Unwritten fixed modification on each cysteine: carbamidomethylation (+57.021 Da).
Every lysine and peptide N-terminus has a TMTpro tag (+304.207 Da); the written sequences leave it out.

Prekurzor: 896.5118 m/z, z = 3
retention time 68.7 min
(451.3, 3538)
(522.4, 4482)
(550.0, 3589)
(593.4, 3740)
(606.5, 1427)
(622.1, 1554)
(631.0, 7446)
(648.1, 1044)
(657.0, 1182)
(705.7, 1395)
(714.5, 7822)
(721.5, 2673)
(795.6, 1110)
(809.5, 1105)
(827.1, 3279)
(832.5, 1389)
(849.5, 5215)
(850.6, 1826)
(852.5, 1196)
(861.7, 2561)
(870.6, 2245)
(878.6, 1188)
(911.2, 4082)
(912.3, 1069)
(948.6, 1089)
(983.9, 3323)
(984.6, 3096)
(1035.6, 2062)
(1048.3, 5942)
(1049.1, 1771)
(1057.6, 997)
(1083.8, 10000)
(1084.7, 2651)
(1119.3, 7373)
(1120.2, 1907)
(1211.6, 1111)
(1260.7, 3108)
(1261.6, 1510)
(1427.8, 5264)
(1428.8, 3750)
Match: LHTTLLDITDPQSVQQAAK, almost certain, 99%
Theoretical neutral mass: 2686.5151 Da
Mass error: -0.6 ppm
Backbone bonds with an ion: 11 of 18
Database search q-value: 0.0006
Species: Homo sapiens
Order not shown by the fragments: L1-D7, P11-Q12
Identified fragments:
(451.3, 3538) (y1+)
(522.4, 4482) (y2+)
(550.0, 3589) (b7++)
(593.4, 3740) (y3+)
(606.5, 1427) (b8++)
(622.1, 1554) (none)
(631.0, 7446) (y9++)
(648.1, 1044) (b9-H2O++)
(657.0, 1182) (b9++)
(705.7, 1395) (b10-H2O++)
(714.5, 7822) (b10++)
(721.5, 2673) (y4+)
(795.6, 1110) (y12++)
(809.5, 1105) (none)
(827.1, 3279) (b12++)
(832.5, 1389) (y5-NH3+)
(849.5, 5215) (y5+)
(850.6, 1826) (y5+ iso1)
(852.5, 1196) (b5-H2O+)
(861.7, 2561) (b13-H2O++)
(870.6, 2245) (b13++ or b5+)
(878.6, 1188) (none)
(911.2, 4082) (b14-H2O++)
(912.3, 1069) (none)
(948.6, 1089) (y6+)
(983.9, 3323) (b15++)
(984.6, 3096) (none)
(1035.6, 2062) (y7+)
(1048.3, 5942) (b16++)
(1049.1, 1771) (none)
(1057.6, 997) (none)
(1083.8, 10000) (b17++)
(1084.7, 2651) (none)
(1119.3, 7373) (b18++)
(1120.2, 1907) (none)
(1211.6, 1111) (b8+)
(1260.7, 3108) (y9+)
(1261.6, 1510) (y9+ iso1)
(1427.8, 5264) (b10+)
(1428.8, 3750) (b10+ iso1)

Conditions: The biological source of the sample is Homo sapiens. The sample: material: retina (macular punch inferior to fovea); mixed in multiplex: post-mortem interval 12 h and 18 h, 7 donors; fraction: high pH fraction 31% acetonitrile. The digesting enzyme was trypsin. The measurements used Orbitrap Eclipse as the mass spectrometer and CID for fragmentation. The fragment scans are low resolution (about ±0.5 m/z).